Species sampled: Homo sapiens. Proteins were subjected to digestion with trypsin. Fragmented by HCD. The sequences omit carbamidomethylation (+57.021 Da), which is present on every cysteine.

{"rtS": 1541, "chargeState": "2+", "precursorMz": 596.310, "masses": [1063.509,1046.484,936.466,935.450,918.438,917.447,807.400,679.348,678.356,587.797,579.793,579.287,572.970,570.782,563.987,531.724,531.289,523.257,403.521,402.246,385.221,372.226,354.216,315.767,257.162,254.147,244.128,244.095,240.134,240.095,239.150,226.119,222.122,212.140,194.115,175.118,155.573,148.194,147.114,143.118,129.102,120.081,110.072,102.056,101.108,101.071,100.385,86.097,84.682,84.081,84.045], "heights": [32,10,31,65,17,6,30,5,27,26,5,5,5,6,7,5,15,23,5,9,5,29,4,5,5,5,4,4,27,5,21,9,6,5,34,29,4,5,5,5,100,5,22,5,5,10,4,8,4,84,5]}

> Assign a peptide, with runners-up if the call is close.
KQQEFENIR
Confidence: secure, 99%

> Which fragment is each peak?
y1+ +R	175.118
y3+ +NI	402.246
y4+ +E	531.289
y5+ +F	678.356
y6+ +E	807.400
y7+ +Q	935.450
y8+ +Q	1063.509
b2+ +KQ	257.162
b3+ +Q	385.221
y7-H2O+	917.447
y7-NH3+	918.438
y8-NH3+	1046.484
y8-H2O++	523.257
b2-H2O+	239.150
b2-NH3+	240.134
a1+	101.108
p-NH3++	587.797
EN internal	244.095
immonium E-H2O	84.045
immonium K-NH3	84.081
immonium L/I	86.097
immonium Q	101.071
immonium E	102.056
immonium F	120.081

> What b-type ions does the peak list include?
b2 and b3.

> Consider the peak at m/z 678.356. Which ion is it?
The ion at m/z 678.356 is y5+, corresponding to the last 5 residues (FENIR), charge 1+.

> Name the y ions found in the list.
y1, y3, y4, y5, y6, y7 and y8.

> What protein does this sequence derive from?
DNA endonuclease RBBP8 (RBBP8, Q99708), residues 102 to 110.